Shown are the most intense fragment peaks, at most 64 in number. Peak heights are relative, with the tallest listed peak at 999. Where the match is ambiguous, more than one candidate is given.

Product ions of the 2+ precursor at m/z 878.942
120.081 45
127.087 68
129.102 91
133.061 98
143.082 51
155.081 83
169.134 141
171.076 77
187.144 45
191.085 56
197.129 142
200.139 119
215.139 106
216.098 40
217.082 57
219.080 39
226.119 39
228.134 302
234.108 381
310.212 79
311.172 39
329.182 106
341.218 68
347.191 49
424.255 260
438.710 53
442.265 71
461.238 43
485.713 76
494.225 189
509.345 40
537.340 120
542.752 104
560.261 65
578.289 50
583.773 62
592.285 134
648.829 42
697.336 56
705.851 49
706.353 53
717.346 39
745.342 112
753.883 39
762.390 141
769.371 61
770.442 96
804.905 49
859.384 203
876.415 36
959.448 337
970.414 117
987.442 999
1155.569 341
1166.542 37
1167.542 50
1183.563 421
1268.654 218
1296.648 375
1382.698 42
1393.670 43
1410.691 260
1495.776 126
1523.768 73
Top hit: SMANRGQNQPVLNITN
Estimated probability: 0.99
Modified residues: none | Formula: C71H121N25O25S | Calculated monoisotopic mass: 1755.8686 Da | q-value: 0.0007 | Protein match: Carbamoyl-phosphate synthase [ammonia], mitochondrial (CPS1, P31327) | Species: Homo sapiens | Precursor neutral mass: 1755.869 Da
Fragment annotation: 987.44 (b9+) | 1183.56 (b11+) | 234.11 (y2+) | 1296.65 (b12+) | 1155.57 (a11+) | 959.45 (a9+) | 228.13 (int LN) | 1410.69 (b13+) | 424.26 (int PVLN) | 1268.65 (a12+) | 859.38 (b8+) | 494.23 (b9++) | 197.13 (int PV) | 762.39 (b14++) | 169.13 (int PV-CO) | 592.29 (b11++) | 1495.78 (a14+) | 537.34 (int PVLNI) | 200.14 (int LN-CO) | 970.41 (b9-NH3+) | 745.34 (b7+) | 215.14 (int IT) | 329.18 (y3-H2O+) | 542.75 (b10++) | 133.06 (y1+) | 770.44 (y7+) | 310.21 (int PVL) | 485.71 (b9-NH3++) | 1523.77 (b14+) | 442.27 (int LNIT) | 341.22 (int LNI) | 560.26 (b5+) | 583.77 (b11-NH3++) | 217.08 (y2-NH3+) | 697.34 (b13-NH3++) | 191.09 (a2+) | 706.35 (b13++ 13C) | 1167.54 (b11-NH3+ 13C) | 705.85 (b13++) | 347.19 (y3+) | 187.14 (int IT-CO) | 461.24 (y4+) | 1393.67 (b13-NH3+) | 1382.70 (a13+) | 648.83 (b12++) | 216.10 (y2-H2O+) | 753.88 (b14-NH3++) | 717.35 (a7+) | 226.12 (int QP) | 219.08 (b2+) | 1166.54 (b11-NH3+)

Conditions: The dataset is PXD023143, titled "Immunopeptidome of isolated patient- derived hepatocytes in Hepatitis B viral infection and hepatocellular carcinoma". This one is from Homo sapiens. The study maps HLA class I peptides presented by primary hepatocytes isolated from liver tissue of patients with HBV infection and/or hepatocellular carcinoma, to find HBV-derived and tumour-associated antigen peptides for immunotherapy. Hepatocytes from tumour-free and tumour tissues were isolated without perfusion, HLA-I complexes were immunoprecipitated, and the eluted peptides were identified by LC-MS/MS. Sample details: extract: HLA-I bound peptides (immunoprecipitation). Measurement was carried out with no protease digestion. The fragmentation method was HCD, and the measurements were made on Orbitrap Fusion Lumos.